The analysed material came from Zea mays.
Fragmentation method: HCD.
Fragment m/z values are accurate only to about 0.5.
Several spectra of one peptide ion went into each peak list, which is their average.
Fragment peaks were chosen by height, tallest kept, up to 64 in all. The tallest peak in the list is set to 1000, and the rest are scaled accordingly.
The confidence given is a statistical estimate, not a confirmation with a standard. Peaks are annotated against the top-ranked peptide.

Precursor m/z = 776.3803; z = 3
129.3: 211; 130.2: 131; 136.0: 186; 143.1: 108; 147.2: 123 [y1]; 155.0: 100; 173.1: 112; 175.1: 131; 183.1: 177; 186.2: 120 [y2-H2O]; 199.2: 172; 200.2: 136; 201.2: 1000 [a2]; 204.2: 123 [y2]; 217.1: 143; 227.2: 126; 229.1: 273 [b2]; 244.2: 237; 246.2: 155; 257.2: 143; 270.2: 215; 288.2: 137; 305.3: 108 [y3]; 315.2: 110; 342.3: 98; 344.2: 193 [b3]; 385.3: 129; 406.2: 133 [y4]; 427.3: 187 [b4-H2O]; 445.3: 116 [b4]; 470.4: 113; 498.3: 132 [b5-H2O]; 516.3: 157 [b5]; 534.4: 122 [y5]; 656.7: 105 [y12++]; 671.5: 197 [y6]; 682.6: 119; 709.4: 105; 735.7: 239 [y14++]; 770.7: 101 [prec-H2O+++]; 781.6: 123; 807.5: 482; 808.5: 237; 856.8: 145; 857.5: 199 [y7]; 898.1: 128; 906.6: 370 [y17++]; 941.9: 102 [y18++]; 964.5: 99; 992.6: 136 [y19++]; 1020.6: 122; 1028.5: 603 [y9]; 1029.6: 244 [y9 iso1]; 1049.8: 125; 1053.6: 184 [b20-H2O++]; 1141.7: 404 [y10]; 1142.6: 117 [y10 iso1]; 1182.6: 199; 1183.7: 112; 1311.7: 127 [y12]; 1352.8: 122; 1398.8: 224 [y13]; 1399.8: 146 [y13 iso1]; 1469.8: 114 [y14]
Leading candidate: DLDTAVNEASGLIGNWHQTTGK, high, 99%
PTMs: none | Theoretical neutral mass: 2326.1190 Da | Explained intensity: 55% | Backbone bonds with an ion: 16 of 21 | Order not fixed by the main ion series: D1-L2, V6-E8, G11-L12, G14-N15